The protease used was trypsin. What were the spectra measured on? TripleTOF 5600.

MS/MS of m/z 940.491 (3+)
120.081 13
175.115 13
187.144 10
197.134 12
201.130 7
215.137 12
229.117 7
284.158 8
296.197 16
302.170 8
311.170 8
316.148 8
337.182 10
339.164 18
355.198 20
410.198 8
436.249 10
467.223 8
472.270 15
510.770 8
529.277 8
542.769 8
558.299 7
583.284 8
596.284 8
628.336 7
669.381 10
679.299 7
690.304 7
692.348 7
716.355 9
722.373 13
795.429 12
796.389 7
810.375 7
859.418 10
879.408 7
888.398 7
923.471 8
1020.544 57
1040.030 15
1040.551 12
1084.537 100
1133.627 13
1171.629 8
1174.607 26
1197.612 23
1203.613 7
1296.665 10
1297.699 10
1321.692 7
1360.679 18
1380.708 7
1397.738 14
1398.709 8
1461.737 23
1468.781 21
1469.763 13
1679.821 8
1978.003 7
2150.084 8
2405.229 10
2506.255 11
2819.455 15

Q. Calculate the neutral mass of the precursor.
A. M = (m/z − 1.00728) × 3 = 2818.451 Da.

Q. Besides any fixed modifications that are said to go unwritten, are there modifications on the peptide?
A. Yes, the peptide has oxidation on M21.

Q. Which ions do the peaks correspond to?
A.
| m/z | ion |
|---|---|
| 722.373 | y5 |
| 859.418 | y6 +H |
| 1084.537 | y8 +PQ |
| 542.769 | y8^2 |
| 1197.612 | y9 +L |
| 1360.679 | y10 +Y |
| 1461.737 | y11 +T |
| 1679.821 | y13 +FA |
| 1978.003 | y16 +ANI |
| 1040.030 | y17^2 +T |
| 2150.084 | y18 +A |
| 1174.607 | y20^2 +PT |
| 2405.229 | y21 +G |
| 2506.255 | y22 +T |
| 215.137 | b2 +LT |
| 472.270 | b5 +VTG |
| 558.299 | y4-17 |
| 795.429 | y6-64 |
| 1020.544 | y8-64 |
| 510.770 | y8-64^2 |
| 1133.627 | y9-64 |
| 1397.738 | y11-64 |
| 296.197 | b3-18 |
| 1040.551 | b20-18^2 |
| 187.144 | a2 |
| 2819.455 | parent |
| 284.158 | int TVT-18 |
| 302.170 | int TVT |
| 355.198 | int VTGP |
| 120.081 | imm(F) |

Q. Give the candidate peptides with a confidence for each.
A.
- LTVTGPTATANIFATYLPQHM(ox)TLWR (prob. 99%)

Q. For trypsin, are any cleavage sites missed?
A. No missed cleavages.

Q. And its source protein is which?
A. Aquaporin-3 (AQP7, A0A8D0NZ66), residues 160 to 184.

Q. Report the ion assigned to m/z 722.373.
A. At m/z 722.373: y5, corresponding to the last 5 residues (MTLWR), charge 1+.

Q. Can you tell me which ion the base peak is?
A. m/z 1084.537 = y8; the last 8 residues (PQHMTLWR), charge 1+.